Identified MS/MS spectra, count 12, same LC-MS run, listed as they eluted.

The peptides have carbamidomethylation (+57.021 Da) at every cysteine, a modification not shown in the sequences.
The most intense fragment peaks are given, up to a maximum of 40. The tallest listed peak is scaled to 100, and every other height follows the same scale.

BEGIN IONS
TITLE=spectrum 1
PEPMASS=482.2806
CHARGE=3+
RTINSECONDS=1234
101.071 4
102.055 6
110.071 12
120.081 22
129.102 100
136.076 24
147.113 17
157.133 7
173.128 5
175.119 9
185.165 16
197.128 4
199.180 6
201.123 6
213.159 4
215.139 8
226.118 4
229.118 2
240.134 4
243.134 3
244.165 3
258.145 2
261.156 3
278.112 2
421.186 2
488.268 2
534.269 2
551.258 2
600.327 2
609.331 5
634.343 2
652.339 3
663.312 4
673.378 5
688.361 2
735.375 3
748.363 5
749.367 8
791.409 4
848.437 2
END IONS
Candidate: VKEIAIKELCNK - strong
Calculated monoisotopic mass: 1443.8119 Da; Residues whose order the peaks leave open: E3-I4, A5-I6
Fragment ions: 147.113 = y(1), 261.156 = y(2), 421.186 = y(3), 534.269 = y(4), 663.312 = y(5), 791.409 = y(6), 488.268 = y(8)^2, 609.331 = y(10)^2, 673.378 = y(11)^2, 129.102 = y(1)-18, 600.327 = y(10)-18^2, 102.055 = imm(E)

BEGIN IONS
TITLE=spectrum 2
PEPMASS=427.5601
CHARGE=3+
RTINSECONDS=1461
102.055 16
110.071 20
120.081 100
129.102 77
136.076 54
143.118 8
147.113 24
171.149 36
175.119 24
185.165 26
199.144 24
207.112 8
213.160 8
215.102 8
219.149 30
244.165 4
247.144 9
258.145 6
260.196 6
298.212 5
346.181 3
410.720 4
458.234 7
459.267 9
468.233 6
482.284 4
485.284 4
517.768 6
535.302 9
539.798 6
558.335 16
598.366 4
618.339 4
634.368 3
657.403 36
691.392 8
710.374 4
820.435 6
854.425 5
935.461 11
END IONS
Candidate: VFVDEGVTMKR - very strong
Calculated monoisotopic mass: 1279.6595 Da; Residues whose order the peaks leave open: V1-F2, T8-K10
Fragment ions: 175.119 = y(1), 535.302 = y(4), 634.368 = y(5), 691.392 = y(6), 820.435 = y(7), 410.720 = y(7)^2, 935.461 = y(8), 468.233 = y(8)^2, 517.768 = y(9)^2, 247.144 = b(2), 219.149 = a(2), 258.145 = internal GVT, 102.055 = imm(E), 120.081 = imm(F)

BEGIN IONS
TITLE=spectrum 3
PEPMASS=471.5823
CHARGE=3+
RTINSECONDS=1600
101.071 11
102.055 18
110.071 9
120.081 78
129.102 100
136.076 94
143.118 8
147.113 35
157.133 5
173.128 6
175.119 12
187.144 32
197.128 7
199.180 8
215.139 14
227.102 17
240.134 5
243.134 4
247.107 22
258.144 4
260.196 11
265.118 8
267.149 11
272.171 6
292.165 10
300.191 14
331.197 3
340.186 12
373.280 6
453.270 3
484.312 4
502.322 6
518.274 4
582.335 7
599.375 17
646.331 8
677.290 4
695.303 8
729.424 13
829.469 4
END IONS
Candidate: EYYKETPEILK - very strong
Calculated monoisotopic mass: 1411.7235 Da; Residues whose order the peaks leave open: E1-K4, E5-T6
Fragment ions: 147.113 = y(1), 260.196 = y(2), 373.280 = y(3), 187.144 = y(3)^2, 502.322 = y(4), 599.375 = y(5), 300.191 = y(5)^2, 829.469 = y(7), 129.102 = y(1)-18, 484.312 = y(4)-18, 695.303 = b(5)-18, 102.055 = a(1), 265.118 = a(2), 340.186 = internal PEI, 453.270 = internal PEIL, 136.076 = imm(Y)

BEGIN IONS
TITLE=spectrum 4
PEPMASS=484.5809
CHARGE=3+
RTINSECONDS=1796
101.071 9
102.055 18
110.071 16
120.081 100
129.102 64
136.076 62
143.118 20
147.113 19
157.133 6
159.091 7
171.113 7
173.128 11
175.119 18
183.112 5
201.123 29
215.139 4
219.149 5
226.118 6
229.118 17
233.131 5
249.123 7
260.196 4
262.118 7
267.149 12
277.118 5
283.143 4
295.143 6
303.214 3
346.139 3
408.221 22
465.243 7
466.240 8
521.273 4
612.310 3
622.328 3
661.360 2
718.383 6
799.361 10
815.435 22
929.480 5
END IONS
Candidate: VEFFNPGGSVKDR - very strong
Calculated monoisotopic mass: 1450.7205 Da; Residues whose order the peaks leave open: V1-E2, G8-D12
Fragment ions: 175.119 = y(1), 661.360 = y(6), 718.383 = y(7), 815.435 = y(8), 408.221 = y(8)^2, 929.480 = y(9), 465.243 = y(9)^2, 612.310 = y(11)^2, 229.118 = b(2), 201.123 = a(2), 249.123 = internal EF-28, 262.118 = internal FN, 267.149 = internal FF-28, 277.118 = internal EF, 295.143 = internal FF, 102.055 = imm(E), 120.081 = imm(F)

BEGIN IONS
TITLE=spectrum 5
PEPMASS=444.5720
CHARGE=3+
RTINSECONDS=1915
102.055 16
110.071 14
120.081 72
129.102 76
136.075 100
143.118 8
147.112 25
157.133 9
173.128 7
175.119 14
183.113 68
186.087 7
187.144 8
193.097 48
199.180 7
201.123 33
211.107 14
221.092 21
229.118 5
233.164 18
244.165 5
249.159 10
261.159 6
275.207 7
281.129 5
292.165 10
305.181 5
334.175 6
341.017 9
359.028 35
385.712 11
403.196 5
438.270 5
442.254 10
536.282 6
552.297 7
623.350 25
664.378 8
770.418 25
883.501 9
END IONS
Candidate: EVGYLFGQYKK - very strong
Calculated monoisotopic mass: 1330.6921 Da; Residues whose order the peaks leave open: E1-V2, G3-Y4, G7-Q8
Fragment ions: 147.112 = y(1), 275.207 = y(2), 438.270 = y(3), 623.350 = y(5), 770.418 = y(6), 385.712 = y(6)^2, 883.501 = y(7), 442.254 = y(7)^2, 552.297 = y(9)^2, 229.118 = b(2), 129.102 = y(1)-18, 211.107 = b(2)-18, 102.055 = a(1), 201.123 = a(2), 186.087 = internal GQ, 193.097 = internal GY-28, 221.092 = internal GY, 233.164 = internal LF-28, 261.159 = internal LF, 292.165 = internal YK, 334.175 = internal GYL, 120.081 = imm(F), 136.075 = imm(Y)

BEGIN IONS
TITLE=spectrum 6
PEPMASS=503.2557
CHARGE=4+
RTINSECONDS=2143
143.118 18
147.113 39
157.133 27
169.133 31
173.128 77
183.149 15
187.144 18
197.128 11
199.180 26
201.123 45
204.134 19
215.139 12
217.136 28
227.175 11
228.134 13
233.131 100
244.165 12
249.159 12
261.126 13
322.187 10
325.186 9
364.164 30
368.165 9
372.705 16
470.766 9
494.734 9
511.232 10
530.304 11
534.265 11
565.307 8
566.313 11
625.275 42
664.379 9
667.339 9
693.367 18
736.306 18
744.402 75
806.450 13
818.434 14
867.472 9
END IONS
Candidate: MLAHLLKYDTAQGGFCGK - strong
Calculated monoisotopic mass: 2008.9863 Da; Residues whose order the peaks leave open: M1-L5, L6-Q12
Fragment ions: 147.113 = y(1), 204.134 = y(2), 364.164 = y(3), 511.232 = y(4), 625.275 = y(6), 566.313 = b(5), 693.367 = b(12)^2, 736.306 = y(7)-17, 217.136 = a(2), 322.187 = internal LAH

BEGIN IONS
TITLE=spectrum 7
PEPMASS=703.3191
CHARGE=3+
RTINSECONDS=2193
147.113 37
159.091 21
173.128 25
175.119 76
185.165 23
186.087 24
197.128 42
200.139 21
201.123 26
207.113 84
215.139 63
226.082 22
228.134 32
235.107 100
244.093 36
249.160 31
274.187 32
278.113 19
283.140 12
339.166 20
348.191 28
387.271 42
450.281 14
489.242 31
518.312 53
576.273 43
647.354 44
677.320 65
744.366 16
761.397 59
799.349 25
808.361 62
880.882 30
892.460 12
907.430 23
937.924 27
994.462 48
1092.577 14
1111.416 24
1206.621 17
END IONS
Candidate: YALYNMDDKSVMTSGGAER - very strong
Calculated monoisotopic mass: 2106.9350 Da; Residues whose order the peaks leave open: Y1-A2, N5-K9, G15-E18
Fragment ions: 175.119 = y(1), 489.242 = y(5), 576.273 = y(6), 677.320 = y(7), 339.166 = y(7)^2, 808.361 = y(8), 907.430 = y(9), 994.462 = y(10), 799.349 = y(15)^2, 880.882 = y(16)^2, 235.107 = b(2), 348.191 = b(3), 207.113 = a(2), 186.087 = internal GGA, 278.113 = internal YN

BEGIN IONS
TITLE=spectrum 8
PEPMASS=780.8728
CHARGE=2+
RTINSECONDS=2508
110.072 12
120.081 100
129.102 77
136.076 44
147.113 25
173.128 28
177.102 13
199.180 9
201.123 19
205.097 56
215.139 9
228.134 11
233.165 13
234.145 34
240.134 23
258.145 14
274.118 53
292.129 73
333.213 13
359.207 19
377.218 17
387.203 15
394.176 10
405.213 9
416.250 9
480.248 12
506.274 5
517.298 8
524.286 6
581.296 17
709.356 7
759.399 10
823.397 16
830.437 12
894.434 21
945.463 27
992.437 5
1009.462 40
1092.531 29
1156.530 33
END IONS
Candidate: FGSLFDANQTM(ox)VSK - very strong
Calculated monoisotopic mass: 1559.7290 Da; Residues whose order the peaks leave open: F1-G2
Fragment ions: 147.113 = y(1), 234.145 = y(2), 333.213 = y(3), 480.248 = y(4), 581.296 = y(5), 709.356 = y(6), 823.397 = y(7), 894.434 = y(8), 1009.462 = y(9), 1156.530 = y(10), 205.097 = b(2), 292.129 = b(3), 405.213 = b(4), 129.102 = y(1)-18, 416.250 = y(4)-64, 517.298 = y(5)-64, 759.399 = y(7)-64, 830.437 = y(8)-64, 945.463 = y(9)-64, 992.437 = y(9)-17, 1092.531 = y(10)-64, 274.118 = b(3)-18, 387.203 = b(4)-18, 177.102 = a(2), 377.218 = a(4), 173.128 = internal SL-28, 201.123 = internal SL, 240.134 = internal GSL-18, 258.145 = internal GSL, 120.081 = imm(F)

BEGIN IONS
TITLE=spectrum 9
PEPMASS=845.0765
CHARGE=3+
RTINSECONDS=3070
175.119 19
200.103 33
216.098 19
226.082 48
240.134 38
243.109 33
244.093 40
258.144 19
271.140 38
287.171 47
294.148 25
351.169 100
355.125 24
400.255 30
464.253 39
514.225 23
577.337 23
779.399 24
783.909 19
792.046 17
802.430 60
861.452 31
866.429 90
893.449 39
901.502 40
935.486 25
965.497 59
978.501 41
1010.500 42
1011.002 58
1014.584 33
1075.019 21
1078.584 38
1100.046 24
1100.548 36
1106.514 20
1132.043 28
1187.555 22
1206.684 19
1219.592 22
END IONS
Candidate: AAQNESFGYTEEKLVSSDIIGM(ox)K - very strong
Calculated monoisotopic mass: 2532.2054 Da; Residues whose order the peaks leave open: A1-Q3, S6-F7, G8-E12, S17-D18, M22-K23
Fragment ions: 294.148 = y(2), 351.169 = y(3), 464.253 = y(4), 577.337 = y(5), 779.399 = y(7), 866.429 = y(8), 965.497 = y(9), 1078.584 = y(10), 1206.684 = y(11), 893.449 = y(16)^2, 1010.500 = y(18)^2, 1075.019 = y(19)^2, 1132.043 = y(20)^2, 271.140 = b(3), 514.225 = b(5), 287.171 = y(3)-64, 400.255 = y(4)-64, 802.430 = y(8)-64, 901.502 = y(9)-64, 1014.584 = y(10)-64, 861.452 = y(16)-64^2, 978.501 = y(18)-64^2, 1100.046 = y(20)-64^2, 1187.555 = y(21)-17^2, 200.103 = internal AQ, 216.098 = internal NE-28, 226.082 = internal NE-18, 240.134 = internal EK-18, 243.109 = internal QN, 244.093 = internal NE, 258.144 = internal EK, 1011.002 = y(18)^2 iso1, 1100.548 = y(20)-64^2 iso1

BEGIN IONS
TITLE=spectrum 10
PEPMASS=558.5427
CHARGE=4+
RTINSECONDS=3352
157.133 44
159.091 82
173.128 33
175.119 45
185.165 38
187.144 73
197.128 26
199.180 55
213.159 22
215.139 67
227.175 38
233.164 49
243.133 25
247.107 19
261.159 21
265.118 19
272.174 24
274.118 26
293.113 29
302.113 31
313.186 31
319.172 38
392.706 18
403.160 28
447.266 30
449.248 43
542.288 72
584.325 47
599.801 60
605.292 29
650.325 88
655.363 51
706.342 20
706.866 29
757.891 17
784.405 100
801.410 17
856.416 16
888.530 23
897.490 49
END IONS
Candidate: LAQYELTLTDWIEAHKGSR - very strong
Calculated monoisotopic mass: 2230.1382 Da; Residues whose order the peaks leave open: L1-Q3, Y4-E5, L6-T7, G17-S18
Fragment ions: 175.119 = y(1), 319.172 = y(3), 447.266 = y(4), 584.325 = y(5), 655.363 = y(6), 784.405 = y(7), 392.706 = y(7)^2, 897.490 = y(8), 449.248 = y(8)^2, 542.288 = y(9)^2, 599.801 = y(10)^2, 650.325 = y(11)^2, 706.866 = y(12)^2, 313.186 = b(3), 605.292 = b(5), 801.410 = b(7)-18, 157.133 = a(2), 187.144 = internal LT-28, 197.128 = internal LT-18, 215.139 = internal LT, 243.133 = internal EL, 265.118 = internal YE-28, 274.118 = internal DW-28, 293.113 = internal YE, 302.113 = internal DW, 403.160 = internal TDW, 159.091 = imm(W)

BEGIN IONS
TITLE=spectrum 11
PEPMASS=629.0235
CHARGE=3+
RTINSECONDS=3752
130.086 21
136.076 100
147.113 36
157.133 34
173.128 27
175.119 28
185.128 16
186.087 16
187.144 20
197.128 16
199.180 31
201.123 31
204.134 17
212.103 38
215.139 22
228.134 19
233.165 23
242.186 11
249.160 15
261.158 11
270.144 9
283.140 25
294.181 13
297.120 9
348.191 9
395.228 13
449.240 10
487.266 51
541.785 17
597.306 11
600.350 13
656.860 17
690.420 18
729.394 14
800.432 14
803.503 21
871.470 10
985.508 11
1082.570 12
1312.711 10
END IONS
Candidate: KITIYAIPNAAELPWGK - very strong
Calculated monoisotopic mass: 1884.0509 Da; Residues whose order the peaks leave open: K1-I2, T3-A6, P14-W15
Fragment ions: 147.113 = y(1), 204.134 = y(2), 487.266 = y(4), 600.350 = y(5), 729.394 = y(6), 800.432 = y(7), 871.470 = y(8), 985.508 = y(9), 1082.570 = y(10), 541.785 = y(10)^2, 242.186 = b(2), 690.420 = b(6), 803.503 = b(7), 130.086 = y(1)-17, 157.133 = internal AI-28, 185.128 = internal AI, 186.087 = internal NA, 187.144 = internal IT-28, 197.128 = internal IT-18, 212.103 = internal PN, 215.139 = internal IT, 283.140 = internal PNA, 348.191 = internal IYA, 449.240 = internal TIYA, 136.076 = imm(Y)

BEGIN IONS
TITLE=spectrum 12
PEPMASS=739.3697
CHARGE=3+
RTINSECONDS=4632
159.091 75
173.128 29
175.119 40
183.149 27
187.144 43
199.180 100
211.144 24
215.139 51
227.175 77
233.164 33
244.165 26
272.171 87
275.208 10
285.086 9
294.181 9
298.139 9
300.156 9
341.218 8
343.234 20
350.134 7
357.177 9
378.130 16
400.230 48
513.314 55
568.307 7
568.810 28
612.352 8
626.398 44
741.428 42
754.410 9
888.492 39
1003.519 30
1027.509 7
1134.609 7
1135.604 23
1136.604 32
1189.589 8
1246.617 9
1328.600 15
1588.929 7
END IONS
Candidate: LIGTTGPNSEGWDFDLLQPR - very strong
Calculated monoisotopic mass: 2215.0909 Da; Residues whose order the peaks leave open: G3-N8, S9-E10
Fragment ions: 175.119 = y(1), 272.171 = y(2), 400.230 = y(3), 513.314 = y(4), 626.398 = y(5), 741.428 = y(6), 888.492 = y(7), 1003.519 = y(8), 1189.589 = y(9), 1246.617 = y(10), 227.175 = b(2), 754.410 = b(8), 1027.509 = b(11), 1328.600 = b(13), 199.180 = a(2), 357.177 = internal TTGP, 378.130 = internal DFD, 159.091 = imm(W)

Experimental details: The sample was digested using trypsin. Mass spectrometer used: Q Exactive HF.